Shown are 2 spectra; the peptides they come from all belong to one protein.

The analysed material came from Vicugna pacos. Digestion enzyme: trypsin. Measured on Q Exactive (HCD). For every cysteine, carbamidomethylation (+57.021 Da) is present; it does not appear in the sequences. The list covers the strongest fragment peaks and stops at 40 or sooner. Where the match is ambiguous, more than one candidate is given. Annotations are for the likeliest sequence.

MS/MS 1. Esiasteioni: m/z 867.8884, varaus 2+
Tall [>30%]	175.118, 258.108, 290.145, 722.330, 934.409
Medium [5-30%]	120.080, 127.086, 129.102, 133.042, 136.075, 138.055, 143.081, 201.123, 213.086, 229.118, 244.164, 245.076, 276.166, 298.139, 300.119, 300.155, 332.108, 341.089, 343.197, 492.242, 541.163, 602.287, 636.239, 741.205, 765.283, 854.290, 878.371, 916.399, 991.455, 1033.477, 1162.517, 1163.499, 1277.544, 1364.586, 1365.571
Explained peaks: y1 175.118; y2 276.166; y4 492.242; y6 722.330; y8 934.409; y9 1033.477; y10 1162.517; y11 1277.544; y12 1364.586; b2 143.081; b3 258.108; y8-H2O 916.399; int(LS) 201.123; int(PD) 213.086; int(DL) 229.118; int(DQ(deam)) 245.076; int(ADL) 300.155; int(SDQ(deam)) 332.108
Best candidate: AADLSDQ(deam)VPDTESETR (confidence 0.99)

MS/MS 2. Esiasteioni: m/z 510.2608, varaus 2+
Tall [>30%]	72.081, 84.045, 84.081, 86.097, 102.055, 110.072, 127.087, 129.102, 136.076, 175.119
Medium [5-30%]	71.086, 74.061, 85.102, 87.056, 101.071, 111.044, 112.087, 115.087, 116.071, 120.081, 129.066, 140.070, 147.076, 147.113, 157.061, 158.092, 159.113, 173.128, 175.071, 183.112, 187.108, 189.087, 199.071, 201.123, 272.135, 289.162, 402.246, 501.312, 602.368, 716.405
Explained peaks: y1 175.119; y2 289.162; y3 402.246; y4 501.312; y5 602.368; y6 716.405; b2 175.071; y1-NH3 158.092; y2-NH3 272.135; b2-H2O 157.061; a2 147.076; V immonium 72.081; T immonium 74.061; E-H2O immonium 84.045; L/I immonium 86.097; N immonium 87.056; E immonium 102.055; R-NH3 immonium 112.087
Best candidate: SSENTVLNR (confidence 0.99)

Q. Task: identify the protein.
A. Complement C3 (C3, A0A6I9IV73).